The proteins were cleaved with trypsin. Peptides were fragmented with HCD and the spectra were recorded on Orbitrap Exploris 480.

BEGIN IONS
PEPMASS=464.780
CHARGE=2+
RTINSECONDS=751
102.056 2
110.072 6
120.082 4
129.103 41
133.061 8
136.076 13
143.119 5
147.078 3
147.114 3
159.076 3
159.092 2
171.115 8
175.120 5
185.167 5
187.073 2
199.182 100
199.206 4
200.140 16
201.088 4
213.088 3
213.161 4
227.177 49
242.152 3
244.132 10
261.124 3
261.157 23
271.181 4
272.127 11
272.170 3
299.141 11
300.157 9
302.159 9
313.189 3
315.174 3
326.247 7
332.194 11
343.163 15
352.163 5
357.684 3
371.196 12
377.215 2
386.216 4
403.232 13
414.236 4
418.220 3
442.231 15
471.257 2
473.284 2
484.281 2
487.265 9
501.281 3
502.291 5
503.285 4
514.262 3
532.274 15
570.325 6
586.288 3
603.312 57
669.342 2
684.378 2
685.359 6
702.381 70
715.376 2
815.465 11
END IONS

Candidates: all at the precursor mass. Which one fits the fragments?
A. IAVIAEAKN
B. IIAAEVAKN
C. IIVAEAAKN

C
b and y ions matched in the spectrum: 5 for A, 6 for B and 11 for C.

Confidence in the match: almost certain
Peak labels:
102.056	E immonium
133.061	y1
143.119	internal VA-CO
171.115	internal VA
185.167	internal IV-CO
199.182	a2
200.140	internal AK
201.088	internal AE
213.161	internal IV
227.177	b2
244.132	y2-NH3
261.157	y2
272.127	internal AEA
300.157	internal VAE
302.159	y6 2+
326.247	b3
332.194	y3
343.163	internal AEAA
371.196	internal VAEA
403.232	y4
514.262	y5-H2O
532.274	y5
586.288	y6-NH3
603.312	y6
685.359	y7-NH3
702.381	y7
815.465	y8